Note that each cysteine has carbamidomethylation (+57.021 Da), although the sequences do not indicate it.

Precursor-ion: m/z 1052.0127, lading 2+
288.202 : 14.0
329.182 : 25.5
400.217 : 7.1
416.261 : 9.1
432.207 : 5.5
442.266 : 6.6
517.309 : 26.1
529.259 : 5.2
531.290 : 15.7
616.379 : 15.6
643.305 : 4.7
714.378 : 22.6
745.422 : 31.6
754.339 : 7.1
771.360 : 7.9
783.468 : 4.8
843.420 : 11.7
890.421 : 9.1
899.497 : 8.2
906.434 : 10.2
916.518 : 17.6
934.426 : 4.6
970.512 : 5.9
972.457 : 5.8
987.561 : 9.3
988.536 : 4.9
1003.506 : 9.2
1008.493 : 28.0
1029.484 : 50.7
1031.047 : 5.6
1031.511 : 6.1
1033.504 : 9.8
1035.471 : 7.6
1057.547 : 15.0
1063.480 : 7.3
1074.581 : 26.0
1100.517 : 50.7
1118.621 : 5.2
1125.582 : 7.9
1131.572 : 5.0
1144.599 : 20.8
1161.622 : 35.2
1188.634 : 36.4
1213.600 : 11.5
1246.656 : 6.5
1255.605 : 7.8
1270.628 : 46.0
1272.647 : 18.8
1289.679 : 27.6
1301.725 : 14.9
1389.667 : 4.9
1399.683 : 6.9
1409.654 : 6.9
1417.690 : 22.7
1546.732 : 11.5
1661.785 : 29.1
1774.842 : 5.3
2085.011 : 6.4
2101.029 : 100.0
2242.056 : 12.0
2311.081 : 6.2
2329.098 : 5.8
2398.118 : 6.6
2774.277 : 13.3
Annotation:
y2 288.20
y6 714.38
y7 843.42
y8 972.46
y9 1029.48
y10 1100.52
y11 1213.60
y12 1270.63
y13 1417.69
y14 1546.73
y15 1661.79
y16 1774.84
y18(2+) 1008.49
b3 329.18
b4 442.27
b8 890.42
b9 1003.51
b11 1131.57
b13 1389.67
y13-H2O 1399.68
Putative peptide: SQLLDEFGLAGEEPEEALR
Conf.: 99%
Precursor error: -2.8 ppm | Bonds covered: 13 of 18 | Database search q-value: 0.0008 | Residues whose order the peaks leave open: Q2-L3, P14-A17, L18-R19

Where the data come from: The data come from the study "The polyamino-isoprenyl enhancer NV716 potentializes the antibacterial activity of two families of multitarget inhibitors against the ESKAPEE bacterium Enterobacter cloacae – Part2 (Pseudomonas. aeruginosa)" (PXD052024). The sample originates from Pseudomonas aeruginosa BWHPSA046. Proteins were cut into peptides with trypsin. Instrument used: Q Exactive Plus. Fragment m/z values are singly charged equivalents where a charge could be assigned, and as recorded otherwise.